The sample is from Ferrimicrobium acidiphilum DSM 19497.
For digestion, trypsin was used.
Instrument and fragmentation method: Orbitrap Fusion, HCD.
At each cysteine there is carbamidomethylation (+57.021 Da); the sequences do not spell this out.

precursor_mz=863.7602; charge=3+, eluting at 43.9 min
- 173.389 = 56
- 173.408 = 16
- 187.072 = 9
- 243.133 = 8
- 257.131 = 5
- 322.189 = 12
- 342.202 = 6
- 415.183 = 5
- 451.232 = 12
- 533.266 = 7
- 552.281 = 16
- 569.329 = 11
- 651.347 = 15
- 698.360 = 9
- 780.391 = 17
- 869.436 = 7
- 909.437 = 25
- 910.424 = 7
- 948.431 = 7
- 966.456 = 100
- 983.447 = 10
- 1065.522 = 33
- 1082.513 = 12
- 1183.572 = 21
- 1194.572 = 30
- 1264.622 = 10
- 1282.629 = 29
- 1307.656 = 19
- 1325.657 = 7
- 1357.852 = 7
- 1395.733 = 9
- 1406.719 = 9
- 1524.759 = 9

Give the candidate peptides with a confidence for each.
SLPTGIGNEGAGEVIEVGEEVTEFR (prob. 99%)

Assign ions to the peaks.
322.19 → y(2)
451.23 → y(3)
552.28 → y(4)
651.35 → y(5)
780.39 → y(6)
909.44 → y(7)
966.46 → y(8)
1065.52 → y(9)
533.27 → y(9) 2+
1194.57 → y(10)
1307.66 → y(11)
1406.72 → y(12)
569.33 → b(6)
869.44 → b(9)
1183.57 → b(13)
1282.63 → b(14)
1395.73 → b(15)
1524.76 → b(16)
948.43 → y(8)-H2O
1264.62 → b(14)-H2O
187.07 → internal-EG
243.13 → internal-IE
342.20 → internal-EVI
415.18 → internal-EVGE